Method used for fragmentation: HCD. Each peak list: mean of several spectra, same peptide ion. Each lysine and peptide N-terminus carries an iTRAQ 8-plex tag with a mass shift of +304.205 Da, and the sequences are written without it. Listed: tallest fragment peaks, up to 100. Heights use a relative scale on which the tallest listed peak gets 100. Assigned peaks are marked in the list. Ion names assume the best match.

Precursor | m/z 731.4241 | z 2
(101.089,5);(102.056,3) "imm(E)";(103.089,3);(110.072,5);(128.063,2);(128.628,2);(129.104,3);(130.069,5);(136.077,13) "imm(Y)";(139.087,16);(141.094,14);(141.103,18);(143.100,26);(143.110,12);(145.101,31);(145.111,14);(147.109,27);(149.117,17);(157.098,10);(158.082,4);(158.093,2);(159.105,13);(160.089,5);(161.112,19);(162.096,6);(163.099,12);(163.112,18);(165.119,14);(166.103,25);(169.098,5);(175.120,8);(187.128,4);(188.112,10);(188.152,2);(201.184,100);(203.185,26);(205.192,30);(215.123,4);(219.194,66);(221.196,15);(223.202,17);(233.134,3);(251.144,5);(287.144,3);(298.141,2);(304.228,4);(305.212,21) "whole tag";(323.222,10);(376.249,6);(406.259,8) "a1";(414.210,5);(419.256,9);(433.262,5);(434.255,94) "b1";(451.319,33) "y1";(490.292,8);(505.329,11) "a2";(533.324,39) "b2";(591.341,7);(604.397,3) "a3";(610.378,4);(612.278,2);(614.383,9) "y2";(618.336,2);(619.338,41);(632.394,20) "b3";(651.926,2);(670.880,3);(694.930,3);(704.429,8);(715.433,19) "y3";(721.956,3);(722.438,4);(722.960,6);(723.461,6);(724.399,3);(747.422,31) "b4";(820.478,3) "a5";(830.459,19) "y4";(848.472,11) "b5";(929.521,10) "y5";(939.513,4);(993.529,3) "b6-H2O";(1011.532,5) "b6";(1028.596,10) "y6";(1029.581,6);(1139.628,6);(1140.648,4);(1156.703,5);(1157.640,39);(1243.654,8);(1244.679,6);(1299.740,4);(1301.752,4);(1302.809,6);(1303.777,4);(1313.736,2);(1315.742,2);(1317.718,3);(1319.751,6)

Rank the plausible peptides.
EVVDTYK
Confidence in the match: 0.99
Close rivals: none found

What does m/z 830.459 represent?
m/z 830.459 is assigned as y4, that is, the last 4 residues (DTYK), charge 1+.